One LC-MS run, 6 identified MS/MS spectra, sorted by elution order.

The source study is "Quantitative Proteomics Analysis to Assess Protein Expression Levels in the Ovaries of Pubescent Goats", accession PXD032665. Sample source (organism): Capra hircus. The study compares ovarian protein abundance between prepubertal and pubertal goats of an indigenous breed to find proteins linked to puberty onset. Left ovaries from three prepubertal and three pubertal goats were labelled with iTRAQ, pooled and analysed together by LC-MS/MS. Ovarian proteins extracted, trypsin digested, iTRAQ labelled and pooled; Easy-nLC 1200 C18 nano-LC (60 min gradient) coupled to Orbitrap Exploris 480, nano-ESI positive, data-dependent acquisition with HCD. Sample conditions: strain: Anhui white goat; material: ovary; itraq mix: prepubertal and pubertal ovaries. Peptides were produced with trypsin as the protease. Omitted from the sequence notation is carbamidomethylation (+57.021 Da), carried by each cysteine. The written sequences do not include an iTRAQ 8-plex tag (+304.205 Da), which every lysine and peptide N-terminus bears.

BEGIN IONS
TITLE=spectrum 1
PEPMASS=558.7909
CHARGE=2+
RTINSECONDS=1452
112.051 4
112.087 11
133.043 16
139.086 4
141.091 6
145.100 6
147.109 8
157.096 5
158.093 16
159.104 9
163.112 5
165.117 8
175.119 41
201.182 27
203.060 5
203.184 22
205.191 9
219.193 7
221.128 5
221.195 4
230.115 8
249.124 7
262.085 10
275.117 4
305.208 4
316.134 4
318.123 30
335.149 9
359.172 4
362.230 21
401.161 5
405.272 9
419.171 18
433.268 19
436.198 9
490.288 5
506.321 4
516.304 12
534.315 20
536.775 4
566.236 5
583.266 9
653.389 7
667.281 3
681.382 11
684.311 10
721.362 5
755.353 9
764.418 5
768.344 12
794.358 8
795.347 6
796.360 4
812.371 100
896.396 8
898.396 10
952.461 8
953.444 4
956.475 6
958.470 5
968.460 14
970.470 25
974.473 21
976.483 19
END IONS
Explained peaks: [(175.119, "y1 +R"), (335.149, "y2 +C"), (436.198, "y3 +T"), (583.266, "y4 +F"), (684.311, "y5 +T"), (755.353, "y6 +A"), (362.230, "b1 +G"), (433.268, "b2 +A"), (534.315, "b3 +T"), (681.382, "b4 +F"), (158.093, "y1-NH3"), (318.123, "y2-NH3"), (419.171, "y3-NH3"), (566.236, "y4-NH3"), (667.281, "y5-NH3"), (516.304, "b3-H2O"), (764.418, "b5-H2O"), (405.272, "a2"), (506.321, "a3"), (653.389, "a4"), (112.087, "imm(R-NH3)"), (133.043, "imm(C(cam))")]
Candidates:
1) GATFTCR - 0.99
Chemical formula: C40[13C]7H77N14[15N]O14S
Theoretical neutral mass: 1115.5700 Da

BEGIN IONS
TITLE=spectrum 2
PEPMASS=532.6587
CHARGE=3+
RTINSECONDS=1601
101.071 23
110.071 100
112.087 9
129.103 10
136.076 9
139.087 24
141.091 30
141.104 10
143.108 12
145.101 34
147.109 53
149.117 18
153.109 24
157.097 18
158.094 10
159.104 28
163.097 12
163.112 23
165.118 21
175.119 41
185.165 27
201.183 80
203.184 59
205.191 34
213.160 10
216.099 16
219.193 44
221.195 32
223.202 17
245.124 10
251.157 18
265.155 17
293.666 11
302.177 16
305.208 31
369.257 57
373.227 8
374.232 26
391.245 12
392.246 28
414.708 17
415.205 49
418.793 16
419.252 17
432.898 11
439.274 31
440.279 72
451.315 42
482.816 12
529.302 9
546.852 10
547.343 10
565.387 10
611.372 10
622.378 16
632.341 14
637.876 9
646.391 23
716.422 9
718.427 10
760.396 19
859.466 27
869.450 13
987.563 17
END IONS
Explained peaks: [(175.119, "y1 +R"), (632.341, "y5"), (760.396, "y6 +Q"), (859.466, "y7 +V"), (369.257, "b1²⁺ +K"), (418.793, "b2²⁺ +V"), (482.816, "b3²⁺ +Q"), (546.852, "b4²⁺ +Q"), (611.372, "b5²⁺ +E"), (158.094, "y1-NH3"), (245.124, "y2-NH3"), (101.071, "imm(Q)"), (112.087, "imm(R-NH3)")]
Candidates:
1) KVQQELSR - 0.90
Chemical formula: C55[13C]14H122N20[15N]2O20
Theoretical neutral mass: 1594.9616 Da

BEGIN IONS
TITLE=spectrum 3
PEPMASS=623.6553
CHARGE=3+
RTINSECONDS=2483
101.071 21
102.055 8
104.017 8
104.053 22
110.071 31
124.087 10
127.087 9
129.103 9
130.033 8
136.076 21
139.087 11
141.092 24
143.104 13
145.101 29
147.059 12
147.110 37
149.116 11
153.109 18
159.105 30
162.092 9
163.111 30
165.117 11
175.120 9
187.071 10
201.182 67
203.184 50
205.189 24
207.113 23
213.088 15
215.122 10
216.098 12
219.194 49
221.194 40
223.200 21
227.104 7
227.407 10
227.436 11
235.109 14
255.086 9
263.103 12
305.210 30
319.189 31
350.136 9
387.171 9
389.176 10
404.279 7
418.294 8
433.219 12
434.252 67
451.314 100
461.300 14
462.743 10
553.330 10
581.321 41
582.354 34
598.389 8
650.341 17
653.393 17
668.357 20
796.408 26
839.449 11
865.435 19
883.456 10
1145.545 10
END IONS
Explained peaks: [(451.314, "y1 +K"), (582.354, "y2 +M"), (653.393, "y3 +A"), (839.449, "y5 +DA"), (434.252, "b1 +E"), (581.321, "b2 +F"), (668.357, "b3 +S"), (796.408, "b4 +Q"), (1145.545, "b7 +SFD"), (650.341, "b3-H2O"), (865.435, "b5-H2O"), (553.330, "a2"), (101.071, "imm(Q)"), (102.055, "imm(E)"), (104.053, "imm(M)"), (305.210, "whole tag")]
Candidates:
1) EFSQSFDAAMK - 0.99
Chemical formula: C69[13C]14H129N19[15N]2O25S
Theoretical neutral mass: 1867.9600 Da
Source protein: Ubiquitin carboxyl-terminal hydrolase (UCHL5, A0A452DQA1)
Species: Capra hircus

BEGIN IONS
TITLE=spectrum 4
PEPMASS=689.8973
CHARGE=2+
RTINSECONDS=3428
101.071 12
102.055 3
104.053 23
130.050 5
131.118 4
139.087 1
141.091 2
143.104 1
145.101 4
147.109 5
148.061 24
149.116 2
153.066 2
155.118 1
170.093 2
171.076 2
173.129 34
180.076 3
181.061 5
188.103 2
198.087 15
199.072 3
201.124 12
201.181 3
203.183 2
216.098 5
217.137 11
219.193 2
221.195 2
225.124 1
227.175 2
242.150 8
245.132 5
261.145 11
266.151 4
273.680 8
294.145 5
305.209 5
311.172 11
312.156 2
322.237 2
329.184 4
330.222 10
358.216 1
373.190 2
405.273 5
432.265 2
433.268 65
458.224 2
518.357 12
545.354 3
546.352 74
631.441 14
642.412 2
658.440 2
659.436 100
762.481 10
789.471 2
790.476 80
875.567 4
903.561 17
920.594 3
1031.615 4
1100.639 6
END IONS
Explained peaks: [(148.061, "y1 +E"), (261.145, "y2 +L"), (433.268, "b1 +Q"), (546.352, "b2 +L"), (659.436, "b3 +L"), (790.476, "b4 +M"), (903.561, "b5 +L"), (1031.615, "b6 +Q"), (130.050, "y1-H2O"), (458.224, "y4-H2O"), (642.412, "b3-NH3"), (1100.639, "b7-H2O"), (405.273, "a1"), (518.357, "a2"), (631.441, "a3"), (762.481, "a4"), (875.567, "a5"), (173.129, "int. SL-CO"), (188.103, "int. QS-CO"), (198.087, "int. QS-H2O"), (201.124, "int. SL"), (216.098, "int. QS"), (217.137, "int. LM-CO"), (227.175, "int. LL"), (242.150, "int. LQ"), (245.132, "int. LM"), (358.216, "int. LLM"), (373.190, "int. MLQ"), (101.071, "imm(Q)"), (102.055, "imm(E)"), (104.053, "imm(M)"), (305.209, "whole tag")]
Candidates:
1) QLLMLQSLE - 0.99
Chemical formula: C54[13C]7H107N14[15N]O18S
Theoretical neutral mass: 1377.7844 Da

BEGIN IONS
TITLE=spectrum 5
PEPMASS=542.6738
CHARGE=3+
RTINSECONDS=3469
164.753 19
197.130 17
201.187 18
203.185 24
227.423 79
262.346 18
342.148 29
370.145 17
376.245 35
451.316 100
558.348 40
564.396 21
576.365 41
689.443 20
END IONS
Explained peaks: [(451.316, "y1 +K"), (564.396, "y2 +I"), (376.245, "b1 +A"), (576.365, "b3 +VT"), (689.443, "b4 +I"), (558.348, "b3-H2O")]
Candidates:
1) AVTILEMIK - 0.99
Chemical formula: C60[13C]14H132N16[15N]2O19S
Theoretical neutral mass: 1625.0047 Da

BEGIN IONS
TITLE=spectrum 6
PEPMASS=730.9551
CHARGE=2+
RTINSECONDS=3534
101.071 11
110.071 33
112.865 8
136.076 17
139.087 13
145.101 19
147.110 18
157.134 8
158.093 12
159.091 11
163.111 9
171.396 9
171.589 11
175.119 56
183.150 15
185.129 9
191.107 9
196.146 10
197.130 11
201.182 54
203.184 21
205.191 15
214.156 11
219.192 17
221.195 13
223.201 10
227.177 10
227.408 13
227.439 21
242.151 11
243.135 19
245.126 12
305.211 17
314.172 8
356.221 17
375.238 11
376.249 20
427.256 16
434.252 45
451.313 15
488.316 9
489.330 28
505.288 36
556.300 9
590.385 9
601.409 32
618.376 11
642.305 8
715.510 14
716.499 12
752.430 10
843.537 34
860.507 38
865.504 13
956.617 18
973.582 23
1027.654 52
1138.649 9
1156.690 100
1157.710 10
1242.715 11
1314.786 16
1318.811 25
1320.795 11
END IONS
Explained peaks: [(175.119, "y1 +R"), (375.238, "y3 +IS"), (488.316, "y4 +I"), (601.409, "y5 +L"), (843.537, "y7 +LE"), (956.617, "y8 +I"), (1027.654, "y9 +A"), (434.252, "b1 +E"), (505.288, "b2 +A"), (618.376, "b3 +I"), (860.507, "b5 +LE"), (973.582, "b6 +L"), (158.093, "y1-NH3"), (245.126, "y2-NH3"), (590.385, "a3"), (356.221, "int. ILE"), (427.256, "int. AILE"), (305.211, "whole tag")]
Candidates:
1) EAILELIISR - 0.99
Chemical formula: C59[13C]7H117N16[15N]O19
Theoretical neutral mass: 1459.8917 Da